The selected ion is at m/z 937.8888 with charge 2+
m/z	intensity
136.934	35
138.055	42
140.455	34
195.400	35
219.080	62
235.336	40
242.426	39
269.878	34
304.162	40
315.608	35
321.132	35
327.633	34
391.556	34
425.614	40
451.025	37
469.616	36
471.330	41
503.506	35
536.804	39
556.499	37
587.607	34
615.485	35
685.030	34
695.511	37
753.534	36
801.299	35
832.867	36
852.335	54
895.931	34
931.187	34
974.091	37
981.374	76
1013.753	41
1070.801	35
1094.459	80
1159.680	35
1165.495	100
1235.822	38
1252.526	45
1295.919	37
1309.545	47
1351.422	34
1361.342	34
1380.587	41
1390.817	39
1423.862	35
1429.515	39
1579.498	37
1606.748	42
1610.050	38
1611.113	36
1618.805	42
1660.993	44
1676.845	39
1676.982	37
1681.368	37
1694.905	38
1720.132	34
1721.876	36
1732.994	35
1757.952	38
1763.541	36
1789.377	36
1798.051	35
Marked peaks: {"304.162": "y2 +ER", "852.335": "y7", "981.374": "y8 +E", "1094.459": "y9 +I", "1165.495": "y10 +A", "1252.526": "y11 +S", "1309.545": "y12 +G", "1380.587": "y13 +A", "219.080": "b2 +AM(ox)"}
Sequence: AM(ox)EFAGSAIEGMNMDER
Confidence: almost certain
PTMs: oxidation on M2; Calculated mass: 1873.7645 Da; Mass error: -0.8 ppm; Intensity explained: 21%; Bonds covered: 9 of 16; Protein match: Aconitase/3-isopropylmalate dehydratase large subunit alpha/beta/alpha domain-containing protein (CHLRE_01g004500v5, A8JG03); Location: 250-266; Species: Chlamydomonas reinhardtii; Observed mass: 1873.763 Da; Residues whose order the peaks leave open: A1-M2, E3-F4, G11-D15, E16-R17

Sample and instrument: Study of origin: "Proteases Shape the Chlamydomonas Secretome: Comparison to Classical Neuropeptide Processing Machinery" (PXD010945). Sample origin: Chlamydomonas reinhardtii. Sample details: material: soluble secretome of mating gametes; extract: SDS-PAGE gel slice, tryptic digest. Enzyme: trypsin. The spectra were recorded on Orbitrap Fusion.